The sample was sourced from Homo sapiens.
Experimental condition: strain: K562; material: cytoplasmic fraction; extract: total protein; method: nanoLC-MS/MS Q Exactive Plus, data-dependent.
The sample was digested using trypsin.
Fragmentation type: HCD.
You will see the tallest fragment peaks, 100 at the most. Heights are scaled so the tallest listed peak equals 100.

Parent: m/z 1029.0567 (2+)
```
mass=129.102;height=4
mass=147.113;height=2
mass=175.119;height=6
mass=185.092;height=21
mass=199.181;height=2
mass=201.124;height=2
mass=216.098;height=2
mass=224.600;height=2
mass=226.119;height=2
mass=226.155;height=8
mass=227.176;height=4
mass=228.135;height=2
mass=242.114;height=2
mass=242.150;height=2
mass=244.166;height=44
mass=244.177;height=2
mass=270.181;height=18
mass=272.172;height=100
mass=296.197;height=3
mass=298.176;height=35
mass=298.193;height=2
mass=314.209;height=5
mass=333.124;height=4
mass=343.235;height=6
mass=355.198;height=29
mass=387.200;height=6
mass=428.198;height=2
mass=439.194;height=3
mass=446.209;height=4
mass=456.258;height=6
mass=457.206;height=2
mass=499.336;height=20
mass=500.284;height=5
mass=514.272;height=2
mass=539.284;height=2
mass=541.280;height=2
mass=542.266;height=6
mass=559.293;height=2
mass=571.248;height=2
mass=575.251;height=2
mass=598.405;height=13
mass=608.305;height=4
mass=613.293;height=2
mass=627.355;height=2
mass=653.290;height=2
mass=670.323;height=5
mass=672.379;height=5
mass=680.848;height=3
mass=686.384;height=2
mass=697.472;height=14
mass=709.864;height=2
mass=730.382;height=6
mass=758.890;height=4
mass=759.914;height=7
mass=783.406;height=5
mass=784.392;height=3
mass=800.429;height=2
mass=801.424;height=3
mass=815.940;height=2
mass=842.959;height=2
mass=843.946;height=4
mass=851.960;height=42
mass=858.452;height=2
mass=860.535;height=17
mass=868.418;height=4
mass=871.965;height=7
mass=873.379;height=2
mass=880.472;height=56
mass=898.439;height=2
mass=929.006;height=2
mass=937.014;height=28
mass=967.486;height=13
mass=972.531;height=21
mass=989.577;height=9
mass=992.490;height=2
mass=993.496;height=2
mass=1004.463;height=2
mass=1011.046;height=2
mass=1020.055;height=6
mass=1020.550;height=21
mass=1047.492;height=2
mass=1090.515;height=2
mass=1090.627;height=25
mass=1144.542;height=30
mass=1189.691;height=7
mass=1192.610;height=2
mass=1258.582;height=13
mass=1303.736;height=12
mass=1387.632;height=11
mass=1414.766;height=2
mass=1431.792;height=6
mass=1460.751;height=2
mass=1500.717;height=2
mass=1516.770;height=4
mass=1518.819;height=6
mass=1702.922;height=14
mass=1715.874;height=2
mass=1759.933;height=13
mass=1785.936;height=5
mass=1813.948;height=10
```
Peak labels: y1 at 147.11, y2 at 244.17, y3 at 343.24, y4 at 499.34, y5 at 598.41, y6 at 697.47, y7 at 860.54, y8 at 989.58, y9 at 1090.63, y10 at 1189.69, y11 at 1303.74, y12 at 1431.79, y13 at 1518.82, y13^2+ at 759.91, y15 at 1702.92, y15^2+ at 851.96, y16 at 1759.93, y16^2+ at 880.47, y17^2+ at 937.01, y18^2+ at 972.53, b2 at 185.09, b3 at 298.18, b4 at 355.20, b6 at 539.28, b9 at 868.42, b10 at 967.49, b17 at 1813.95, y1-H2O at 129.10, y2-H2O at 226.16, y12-NH3 at 1414.77, y15-H2O^2+ at 842.96, y16-NH3^2+ at 871.97, b7-H2O at 608.31, a3 at 270.18, precursor-H2O^2+ at 1020.06, precursor-NH3^2+ at 1020.55, internal VT at 201.12, internal SQ at 216.10, internal GPS at 242.11, internal ALG at 242.15, internal PSSQNV at 613.29
Call: [Acetyl]-AALGPSSQNVTEYVVRVPK
Est. probability: 0.99
Modifications: acetylation on the N-terminus; Theoretical neutral mass: 2056.0953 Da; Bond coverage: 17 of 18; Measured neutral mass: 2056.099 Da; Residues the ladder does not order: P5-S6
Likely also present: LLSMNLENPSC[Carbamidomethyl]NSVLDPR [z=2] - y1 at 175.12, b2 at 227.18, y2 at 272.17, b3 at 314.21, y3 at 387.20, y4 at 500.28, b5 at 559.29, b6 at 672.38, y6 at 686.38, y7 at 800.43, b7 at 801.42, y9 at 1047.49, y10 at 1144.54, y11 at 1258.58, y12 at 1387.63, y13 at 1500.72